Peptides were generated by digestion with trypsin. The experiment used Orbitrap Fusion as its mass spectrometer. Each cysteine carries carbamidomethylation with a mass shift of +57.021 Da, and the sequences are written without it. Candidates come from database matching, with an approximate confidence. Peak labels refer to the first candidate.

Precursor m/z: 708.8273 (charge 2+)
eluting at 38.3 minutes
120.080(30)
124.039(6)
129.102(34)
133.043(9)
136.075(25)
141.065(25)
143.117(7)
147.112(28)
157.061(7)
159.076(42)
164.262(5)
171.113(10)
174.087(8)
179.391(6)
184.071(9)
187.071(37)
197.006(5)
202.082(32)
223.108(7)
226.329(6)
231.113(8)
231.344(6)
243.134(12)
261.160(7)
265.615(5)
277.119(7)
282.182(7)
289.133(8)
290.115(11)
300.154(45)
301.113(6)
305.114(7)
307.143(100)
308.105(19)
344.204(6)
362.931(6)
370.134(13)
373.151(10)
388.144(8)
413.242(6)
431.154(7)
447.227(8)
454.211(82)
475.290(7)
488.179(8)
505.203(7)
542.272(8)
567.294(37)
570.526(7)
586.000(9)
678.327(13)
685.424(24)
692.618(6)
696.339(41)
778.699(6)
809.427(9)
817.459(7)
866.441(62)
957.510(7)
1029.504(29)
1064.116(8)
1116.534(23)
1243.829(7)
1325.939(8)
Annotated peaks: y1+ at 147.112; y2+ at 307.143; y3+ at 454.211; y4+ at 567.294; y5+ at 696.339; y6+ at 809.427; y7+ at 866.441; y8+ at 1029.504; y9+ at 1116.534; b2+ at 187.071; b3+ at 301.113; b4+ at 388.144; y1-H2O+ at 129.102; y2-H2O+ at 289.133; y2-NH3+ at 290.115; y5-H2O+ at 678.327; b4-H2O+ at 370.134; a2+ at 159.076; int. GI-CO at 143.117; int. GI at 171.113; int. NS-CO at 174.087; int. NS-H2O at 184.071; int. NS at 202.082; int. IE at 243.134; int. IF at 261.160; int. GIE at 300.154; int. FC at 308.105; int. GIEI at 413.242; imm(F) at 120.080; imm(C(cam)) at 133.043; imm(Y) at 136.075
Hits:
#1 GENSYGIEIFCK, probability 99%
Modifications: only the fixed ones
Molecular formula: C62H93N15O21S
Explained intensity: 75%
Backbone bonds with an ion: 10 of 11
Residues the ladder does not order: G1-E2